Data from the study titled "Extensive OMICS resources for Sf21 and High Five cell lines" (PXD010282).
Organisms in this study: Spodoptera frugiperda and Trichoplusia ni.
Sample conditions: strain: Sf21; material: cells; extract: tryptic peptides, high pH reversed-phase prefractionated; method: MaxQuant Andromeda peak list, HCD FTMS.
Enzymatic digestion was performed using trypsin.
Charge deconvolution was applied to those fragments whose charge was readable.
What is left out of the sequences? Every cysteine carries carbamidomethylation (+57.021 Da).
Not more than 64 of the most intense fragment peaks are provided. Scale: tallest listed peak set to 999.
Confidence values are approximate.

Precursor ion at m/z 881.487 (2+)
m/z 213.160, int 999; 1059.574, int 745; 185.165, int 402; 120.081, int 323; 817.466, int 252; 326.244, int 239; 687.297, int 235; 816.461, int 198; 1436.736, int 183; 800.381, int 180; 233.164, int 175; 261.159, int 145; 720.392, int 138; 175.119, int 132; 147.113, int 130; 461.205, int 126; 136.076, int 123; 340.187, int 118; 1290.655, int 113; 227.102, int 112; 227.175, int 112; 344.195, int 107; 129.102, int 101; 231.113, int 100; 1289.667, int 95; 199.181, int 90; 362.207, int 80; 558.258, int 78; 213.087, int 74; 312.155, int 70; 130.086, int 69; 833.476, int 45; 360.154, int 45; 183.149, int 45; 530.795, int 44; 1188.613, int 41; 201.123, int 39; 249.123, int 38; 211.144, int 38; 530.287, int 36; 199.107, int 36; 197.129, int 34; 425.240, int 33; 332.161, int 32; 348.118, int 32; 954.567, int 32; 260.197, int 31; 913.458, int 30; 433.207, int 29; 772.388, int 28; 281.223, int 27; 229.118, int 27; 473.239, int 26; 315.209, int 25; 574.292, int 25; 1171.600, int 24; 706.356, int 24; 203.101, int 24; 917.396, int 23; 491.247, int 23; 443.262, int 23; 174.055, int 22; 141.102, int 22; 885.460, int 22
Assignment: VLLFTEPEIW(diox)EILK
Chance of being right: 0.85
PTMs: dioxidation on W10
Calculated mass: 1760.9600 Da
Share of listed intensity explained: 80%
Cleavages seen: 9 of 13
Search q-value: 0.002
Neutral mass: 1760.959 Da
Ion assignments: 213.160 [b2], 1059.574 [y8], 185.165 [a2], 120.081 [immonium F], 326.244 [b3], 687.297 [int(PEIW(diox)E)], 816.461 [y6-NH3], 1436.736 [y11], 800.381 [int(PEIW(diox)EI)], 233.164 [int(LF-CO)], 261.159 [int(LF)], 720.392 [y5], 147.113 [y1], 461.205 [int(EIW(diox))], 340.187 [int(PEI)], 227.102 [int(EP)], 227.175 [int(LL)], 344.195 [int(LFT-H2O)], 129.102 [y1-H2O], 231.113 [int(FT-H2O)], 1289.667 [y10], 199.181 [int(LL-CO)], 362.207 [int(LFT)], 558.258 [int(PEIW(diox))], 130.086 [y1-NH3], 833.476 [y6], 1188.613 [y9], 249.123 [int(FT)], 530.287 [y8^2+], 199.107 [int(EP-CO)], 332.161 [int(IW(diox))], 348.118 [int(W(diox)E)], 260.197 [y2], 574.292 [int(IW(diox)EI)], 1171.600 [y9-NH3], 491.247 [int(LFTE)]